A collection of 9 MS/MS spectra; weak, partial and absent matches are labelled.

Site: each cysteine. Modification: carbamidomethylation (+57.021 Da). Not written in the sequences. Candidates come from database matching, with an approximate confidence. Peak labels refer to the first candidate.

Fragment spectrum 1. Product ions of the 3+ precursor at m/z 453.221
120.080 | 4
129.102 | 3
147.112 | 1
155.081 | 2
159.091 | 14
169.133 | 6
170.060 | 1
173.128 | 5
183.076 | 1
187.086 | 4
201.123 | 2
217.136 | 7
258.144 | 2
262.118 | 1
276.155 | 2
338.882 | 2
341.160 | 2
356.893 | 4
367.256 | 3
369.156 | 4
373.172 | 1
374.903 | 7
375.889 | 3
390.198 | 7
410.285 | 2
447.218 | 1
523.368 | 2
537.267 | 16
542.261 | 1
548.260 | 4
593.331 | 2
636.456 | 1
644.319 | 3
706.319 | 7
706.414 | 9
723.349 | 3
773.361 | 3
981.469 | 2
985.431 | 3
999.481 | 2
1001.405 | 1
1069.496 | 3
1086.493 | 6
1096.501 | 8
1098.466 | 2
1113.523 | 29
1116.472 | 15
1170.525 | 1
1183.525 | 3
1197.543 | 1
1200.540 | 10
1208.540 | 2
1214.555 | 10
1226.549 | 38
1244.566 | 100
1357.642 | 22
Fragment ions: y1 +K 147.112 | y9 1113.523 | y10 +M 1244.566 | b7 773.361 | y1-H2O 129.102 | y9-NH3 1096.501 | y9-H2O²⁺ 548.260 | y10-H2O 1226.549 | a2 217.136 | precursor-H2O³⁺ 447.218 | precursor 1357.642
Candidates, best first:
  LMEEGNVM(ox)YKK, probability 55%
  something else, probability 45%
Observed mass: 1356.641 Da

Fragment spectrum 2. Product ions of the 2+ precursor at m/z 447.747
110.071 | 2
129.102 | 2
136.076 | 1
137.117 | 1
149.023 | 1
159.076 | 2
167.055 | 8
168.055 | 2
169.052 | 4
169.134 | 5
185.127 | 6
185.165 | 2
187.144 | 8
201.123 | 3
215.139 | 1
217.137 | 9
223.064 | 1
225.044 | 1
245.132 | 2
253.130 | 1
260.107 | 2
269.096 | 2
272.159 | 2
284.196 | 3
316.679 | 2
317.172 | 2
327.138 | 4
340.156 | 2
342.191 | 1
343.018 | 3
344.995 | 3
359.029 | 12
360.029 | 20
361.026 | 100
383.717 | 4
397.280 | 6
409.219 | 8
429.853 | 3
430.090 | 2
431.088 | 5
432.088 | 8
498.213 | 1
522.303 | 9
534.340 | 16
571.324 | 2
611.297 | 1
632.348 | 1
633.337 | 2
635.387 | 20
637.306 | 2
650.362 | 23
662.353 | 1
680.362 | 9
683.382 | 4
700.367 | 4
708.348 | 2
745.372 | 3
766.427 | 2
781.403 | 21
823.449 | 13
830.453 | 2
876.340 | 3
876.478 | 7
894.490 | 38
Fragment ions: y3 +CYR 498.213 | y4 +L 611.297 | y6 +AV 781.403 | b2 +LA 185.127 | b3 +V 284.196 | b4 +L 397.280 | precursor 894.490 | Imm-Y 136.076
Candidates, best first:
  LAVLCYR, probability 90%
Monoisotopic mass: 893.4793 Da | Observed mass: 893.479 Da

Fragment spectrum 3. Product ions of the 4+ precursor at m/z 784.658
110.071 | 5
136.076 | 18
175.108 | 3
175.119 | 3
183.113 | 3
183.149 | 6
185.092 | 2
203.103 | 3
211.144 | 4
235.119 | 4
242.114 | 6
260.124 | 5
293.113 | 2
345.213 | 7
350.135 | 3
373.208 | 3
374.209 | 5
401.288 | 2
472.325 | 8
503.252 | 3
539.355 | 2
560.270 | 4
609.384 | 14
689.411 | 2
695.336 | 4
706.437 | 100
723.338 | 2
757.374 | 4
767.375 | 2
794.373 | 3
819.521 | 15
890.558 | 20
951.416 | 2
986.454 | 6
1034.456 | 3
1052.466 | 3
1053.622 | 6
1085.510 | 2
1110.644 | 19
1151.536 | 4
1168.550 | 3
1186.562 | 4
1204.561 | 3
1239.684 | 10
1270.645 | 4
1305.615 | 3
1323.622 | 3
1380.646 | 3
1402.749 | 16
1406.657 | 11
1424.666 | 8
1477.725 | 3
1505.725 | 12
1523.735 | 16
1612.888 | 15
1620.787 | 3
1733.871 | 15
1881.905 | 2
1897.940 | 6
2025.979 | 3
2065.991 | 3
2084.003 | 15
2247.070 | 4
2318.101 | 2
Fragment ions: y1 +R 175.119 | y11 1402.749 | b13 1477.725 | b16 +QAG 1733.871 | Imm-Y 136.076
Candidates, best first:
  DMLYLAGLSWDLVQAGSIERCWLLGLR, probability 40%
  something else, probability 60%
Observed mass: 3134.603 Da

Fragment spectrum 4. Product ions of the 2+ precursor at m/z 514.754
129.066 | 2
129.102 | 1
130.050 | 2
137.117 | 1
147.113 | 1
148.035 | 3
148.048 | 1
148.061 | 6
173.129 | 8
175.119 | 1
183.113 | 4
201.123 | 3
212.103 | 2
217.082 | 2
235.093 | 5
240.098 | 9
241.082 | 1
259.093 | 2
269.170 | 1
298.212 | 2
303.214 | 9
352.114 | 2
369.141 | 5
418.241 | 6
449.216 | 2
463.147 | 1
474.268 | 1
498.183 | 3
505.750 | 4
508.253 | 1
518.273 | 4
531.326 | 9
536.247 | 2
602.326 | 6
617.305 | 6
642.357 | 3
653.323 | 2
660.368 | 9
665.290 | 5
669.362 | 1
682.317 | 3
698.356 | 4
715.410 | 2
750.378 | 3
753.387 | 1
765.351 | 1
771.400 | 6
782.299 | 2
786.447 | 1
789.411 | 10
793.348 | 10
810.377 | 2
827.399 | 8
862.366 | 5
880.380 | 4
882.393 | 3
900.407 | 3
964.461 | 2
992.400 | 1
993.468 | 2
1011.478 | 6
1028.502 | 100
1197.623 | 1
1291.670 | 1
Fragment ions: y1 +K 147.113 | y2 +R 303.214 | y3 +D 418.241 | y4 +L 531.326 | y5 +E 660.368 | y6 +E 789.411 | b2 +(pyro)-QQ 240.098 | b3 +E 369.141 | b4 +E 498.183 | b7 +LDR 882.393 | y1-H2O 129.102 | y5-H2O 642.357 | y6-H2O 771.400 | b3-NH3 352.114 | a2 212.103 | precursor-H2O²⁺ 505.750 | precursor 1028.502
Candidates, best first:
  (pyro)-QQEELDRK, probability 99%
Monoisotopic mass: 1027.4934 Da | Observed mass: 1027.493 Da

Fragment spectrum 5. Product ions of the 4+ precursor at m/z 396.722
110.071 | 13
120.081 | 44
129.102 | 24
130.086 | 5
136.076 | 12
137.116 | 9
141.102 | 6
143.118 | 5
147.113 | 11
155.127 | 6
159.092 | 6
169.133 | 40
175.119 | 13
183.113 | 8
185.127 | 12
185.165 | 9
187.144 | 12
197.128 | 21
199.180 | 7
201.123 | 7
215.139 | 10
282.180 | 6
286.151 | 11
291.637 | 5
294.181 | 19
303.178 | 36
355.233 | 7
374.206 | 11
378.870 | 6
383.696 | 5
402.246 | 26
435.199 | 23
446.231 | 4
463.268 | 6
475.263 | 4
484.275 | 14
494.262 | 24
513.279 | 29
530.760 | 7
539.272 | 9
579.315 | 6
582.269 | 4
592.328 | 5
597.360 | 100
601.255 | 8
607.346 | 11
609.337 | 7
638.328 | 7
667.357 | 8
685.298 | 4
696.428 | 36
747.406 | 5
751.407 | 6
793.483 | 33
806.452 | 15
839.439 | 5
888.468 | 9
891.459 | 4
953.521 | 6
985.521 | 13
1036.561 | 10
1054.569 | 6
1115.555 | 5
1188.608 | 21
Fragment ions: y1 +R 175.119 | y2 +Q 303.178 | y3 +V 402.246 | b7 806.452 | b8 +F 953.521 | b9 +T 1054.569 | y2-NH3 286.151 | y4-NH3 513.279 | y7-H2O 888.468 | b9-H2O 1036.561 | Imm-H 110.071 | Imm-F 120.081
Candidates, best first:
  IKDLAHQFTQVQR, probability 99%
Monoisotopic mass: 1582.8580 Da | Observed mass: 1582.859 Da

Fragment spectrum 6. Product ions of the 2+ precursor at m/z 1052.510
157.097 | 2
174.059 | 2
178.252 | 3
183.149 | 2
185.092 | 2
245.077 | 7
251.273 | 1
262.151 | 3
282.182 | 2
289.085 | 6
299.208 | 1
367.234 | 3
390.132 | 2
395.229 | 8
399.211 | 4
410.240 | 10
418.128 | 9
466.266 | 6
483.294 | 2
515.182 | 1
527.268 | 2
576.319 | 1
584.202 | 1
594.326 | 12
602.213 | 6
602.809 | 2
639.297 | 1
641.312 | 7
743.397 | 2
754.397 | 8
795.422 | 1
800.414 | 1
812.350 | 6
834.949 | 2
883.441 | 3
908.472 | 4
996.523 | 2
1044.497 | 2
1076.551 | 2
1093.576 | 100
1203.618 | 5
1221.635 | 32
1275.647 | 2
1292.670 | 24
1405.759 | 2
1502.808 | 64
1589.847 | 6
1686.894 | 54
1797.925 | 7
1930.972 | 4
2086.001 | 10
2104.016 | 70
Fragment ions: y2 +SR 262.151 | y3 +H 399.211 | y4 +Q 527.268 | y5 +N 641.312 | y6 +L 754.397 | y7 +E 883.441 | y8 +L 996.523 | y9 +P 1093.576 | y10 +Q 1221.635 | y11 +A 1292.670 | y12 +L 1405.759 | y13 +P 1502.808 | y14 +S 1589.847 | y14²⁺ 795.422 | y15 +P 1686.894 | y16²⁺ +E 908.472 | y17 +D 1930.972 | b1 +(ac)-M 174.059 | b2 +D 289.085 | b3 +E 418.128 | b4 +P 515.182 | b5 +S 602.213 | b7 +PL 812.350 | y9-NH3 1076.551 | y10-H2O 1203.618 | y10-NH3²⁺ 602.809 | y11-NH3 1275.647 | y13-NH3²⁺ 743.397 | y15-H2O²⁺ 834.949 | y16-H2O 1797.925 | b5-H2O 584.202 | a3 390.132 | precursor 2104.016 | internal PS-CO 157.097 | internal PS 185.092 | internal DE 245.077 | internal PLA 282.182 | internal PSPL 395.229 | internal PLAQ 410.240 | internal PSPLA 466.266 | internal PSPLAQ 594.326
Candidates, best first:
  (ac)-MDEPSPLAQPLELNQHSR, probability 99%
Monoisotopic mass: 2103.0055 Da | Observed mass: 2103.005 Da

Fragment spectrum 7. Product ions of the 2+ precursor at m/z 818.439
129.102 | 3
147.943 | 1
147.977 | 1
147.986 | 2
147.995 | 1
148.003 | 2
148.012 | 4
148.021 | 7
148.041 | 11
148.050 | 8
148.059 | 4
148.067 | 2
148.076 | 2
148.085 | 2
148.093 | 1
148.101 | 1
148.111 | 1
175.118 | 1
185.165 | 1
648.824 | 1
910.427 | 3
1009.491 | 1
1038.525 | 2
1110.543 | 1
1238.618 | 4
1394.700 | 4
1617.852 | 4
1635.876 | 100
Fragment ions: y1 +R 175.118 | y8 910.427 | y9 +V 1009.491 | y10 +T 1110.543 | y11 +Q 1238.618 | y13 +GV 1394.700 | precursor 1635.876
Candidates, best first:
  KLGVQTVAVYSEADR, probability 90%
Monoisotopic mass: 1634.8628 Da | Observed mass: 1634.863 Da

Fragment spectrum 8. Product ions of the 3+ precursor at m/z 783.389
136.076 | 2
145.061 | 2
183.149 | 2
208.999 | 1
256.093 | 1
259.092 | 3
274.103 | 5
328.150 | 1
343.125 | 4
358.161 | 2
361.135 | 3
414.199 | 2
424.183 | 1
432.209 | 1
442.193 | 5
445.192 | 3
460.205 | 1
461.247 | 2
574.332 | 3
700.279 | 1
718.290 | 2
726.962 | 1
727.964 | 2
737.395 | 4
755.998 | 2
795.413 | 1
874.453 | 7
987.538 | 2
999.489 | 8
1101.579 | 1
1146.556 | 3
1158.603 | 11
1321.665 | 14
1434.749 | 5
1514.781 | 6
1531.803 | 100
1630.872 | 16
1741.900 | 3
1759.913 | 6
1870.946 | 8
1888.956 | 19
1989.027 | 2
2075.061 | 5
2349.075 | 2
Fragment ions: y4 461.247 | y5 +L 574.332 | y6 +Y 737.395 | y7 +H 874.453 | y8 +L 987.538 | y9 +N 1101.579 | y10 +G 1158.603 | y11 +Y 1321.665 | y12 +L 1434.749 | y13 +P 1531.803 | y14 +V 1630.872 | y15 +E 1759.913 | y16 +E 1888.956 | y18 +SV 2075.061 | b2 +SG 145.061 | b3 +E 274.103 | b4 +S 361.135 | b5 +V 460.205 | b7 +EE 718.290 | y13-NH3 1514.781 | y15-H2O 1741.900 | y16-H2O 1870.946 | b3-H2O 256.093 | b4-H2O 343.125 | b5-H2O 442.193 | b7-H2O 700.279 | b18-H2O²⁺ 999.489 | a5 432.209 | internal EE 259.092 | internal VEE 358.161 | internal ESVE 445.192 | Imm-Y 136.076
Candidates, best first:
  SGESVEEVPLYGNLHYLQTGR, probability 99%
Monoisotopic mass: 2347.1444 Da | Observed mass: 2347.145 Da

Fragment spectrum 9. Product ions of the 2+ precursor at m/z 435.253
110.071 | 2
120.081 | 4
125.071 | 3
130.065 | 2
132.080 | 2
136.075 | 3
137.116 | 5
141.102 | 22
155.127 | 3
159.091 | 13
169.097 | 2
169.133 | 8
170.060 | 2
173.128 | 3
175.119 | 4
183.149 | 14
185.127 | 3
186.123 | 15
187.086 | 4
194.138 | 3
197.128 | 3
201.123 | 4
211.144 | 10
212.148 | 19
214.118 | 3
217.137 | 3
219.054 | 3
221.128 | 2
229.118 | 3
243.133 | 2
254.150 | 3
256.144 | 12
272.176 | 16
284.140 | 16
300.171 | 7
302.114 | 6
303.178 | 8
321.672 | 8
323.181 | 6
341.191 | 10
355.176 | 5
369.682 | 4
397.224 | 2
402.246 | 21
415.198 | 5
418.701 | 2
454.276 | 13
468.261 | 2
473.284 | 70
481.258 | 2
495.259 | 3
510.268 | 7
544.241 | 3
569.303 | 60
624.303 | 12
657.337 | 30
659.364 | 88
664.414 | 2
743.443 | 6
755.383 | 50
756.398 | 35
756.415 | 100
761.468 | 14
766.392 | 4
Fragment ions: y1 +R 175.119 | y3 +AG 303.178 | y4 +V 402.246 | y5 +A 473.284 | y6 +W 659.364 | y7 +P 756.415 | b2 +LP 211.144 | b3 +W 397.224 | b4 +A 468.261 | y6-NH3²⁺ 321.672 | a2 183.149 | internal PW-CO 256.144 | internal PW 284.140 | internal PWA 355.176 | Imm-W 159.091
Candidates, best first:
  LPWAVAGR, probability 99%
Monoisotopic mass: 868.4919 Da | Observed mass: 868.491 Da

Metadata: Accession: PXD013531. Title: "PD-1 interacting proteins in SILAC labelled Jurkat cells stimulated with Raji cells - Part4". This one is from Homo sapiens. The study identifies proteins that interact with PD-1 in Jurkat T cells expressing Twin-Strep-tagged PD-1 after contact with SILAC heavy-labelled Raji B cells, expressing or lacking PD-L1, that present the superantigen SEE. Cells were analysed before stimulation and after 2 min of stimulation, in three independent replicates. Enzymatic digestion was performed using trypsin. Instrument = Orbitrap Fusion Lumos. Peaks come from MaxQuant's processed lists, in which most multiply charged fragments are given as 1+.